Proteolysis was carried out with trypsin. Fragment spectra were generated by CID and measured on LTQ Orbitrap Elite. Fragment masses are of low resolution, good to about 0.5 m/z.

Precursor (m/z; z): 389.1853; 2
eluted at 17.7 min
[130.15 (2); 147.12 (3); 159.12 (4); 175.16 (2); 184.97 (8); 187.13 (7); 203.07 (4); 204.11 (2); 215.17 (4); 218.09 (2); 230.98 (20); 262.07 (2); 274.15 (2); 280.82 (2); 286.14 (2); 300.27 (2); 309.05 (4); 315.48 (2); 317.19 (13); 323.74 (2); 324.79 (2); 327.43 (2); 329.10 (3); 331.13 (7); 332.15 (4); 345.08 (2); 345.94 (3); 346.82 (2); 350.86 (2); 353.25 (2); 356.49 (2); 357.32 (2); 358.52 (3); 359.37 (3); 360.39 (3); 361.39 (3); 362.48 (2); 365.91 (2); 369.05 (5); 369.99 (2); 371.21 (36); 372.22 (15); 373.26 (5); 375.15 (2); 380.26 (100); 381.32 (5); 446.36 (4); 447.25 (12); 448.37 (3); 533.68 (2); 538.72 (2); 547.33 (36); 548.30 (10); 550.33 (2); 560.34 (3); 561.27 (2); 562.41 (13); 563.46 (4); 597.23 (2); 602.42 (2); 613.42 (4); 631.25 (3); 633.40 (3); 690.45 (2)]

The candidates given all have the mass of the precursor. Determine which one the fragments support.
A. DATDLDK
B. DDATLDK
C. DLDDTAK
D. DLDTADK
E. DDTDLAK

Pick E, DDTDLAK.

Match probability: 0.95
Interpreted peaks: {"y_1": 147.12, "a_2": 203.07, "y_2": 218.09, "b_2": 230.98, "y_3": 331.13, "precursor-H2O 2+": 380.26, "y_4": 446.36, "b_4": 447.25, "b_4 isotope": 448.37, "y_5": 547.33, "y_5 isotope": 548.30, "b_5": 560.34, "b_6": 631.25}